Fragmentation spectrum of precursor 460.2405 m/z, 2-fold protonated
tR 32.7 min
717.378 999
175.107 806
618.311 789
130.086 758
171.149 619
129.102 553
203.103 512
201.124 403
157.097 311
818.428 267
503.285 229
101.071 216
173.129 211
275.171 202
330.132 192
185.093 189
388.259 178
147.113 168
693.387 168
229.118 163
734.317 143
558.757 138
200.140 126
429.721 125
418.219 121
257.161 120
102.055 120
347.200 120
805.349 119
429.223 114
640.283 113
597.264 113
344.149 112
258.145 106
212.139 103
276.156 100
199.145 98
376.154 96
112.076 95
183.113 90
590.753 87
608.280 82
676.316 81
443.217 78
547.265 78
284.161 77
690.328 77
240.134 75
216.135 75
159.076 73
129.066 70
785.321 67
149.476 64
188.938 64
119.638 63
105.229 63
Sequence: TTVDDLQK
Posterior probability: 0.99
Calculated mass: 918.4658 Da
Explained intensity: 65%
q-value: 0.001
From protein: Serine/arginine-rich splicing factor 2 (BV898_16337, A0A9X6RLD4)
Organism: Hypsibius exemplaris
Order taken from the database: none
Interpreted peaks:
ion	m/z
y6	717.378
a2	175.107
y5	618.311
y1-NH3	130.086
y1-H2O	129.102
b2	203.103
int(TV)	201.124
y7	818.428
y4	503.285
immonium Q	101.071
int(TV-CO)	173.129
y2	275.171
int(VDD)	330.132
b2-H2O	185.093
y3	388.259
y1	147.113
int(DL)	229.118
y2-H2O	257.161
int(DDL)	344.149
y2-NH3	258.145
int(TV-H2O)	183.113
int(VDDL)	443.217
b3-H2O	284.161

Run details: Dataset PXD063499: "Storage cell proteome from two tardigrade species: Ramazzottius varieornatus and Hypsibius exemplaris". Species in the dataset: Ramazzottius varieornatus and Hypsibius exemplaris. The sample: material: storage cells; treatment: starved 48 h. Digest: trypsin. Which instrument and fragmentation? Orbitrap Exploris 480 and HCD.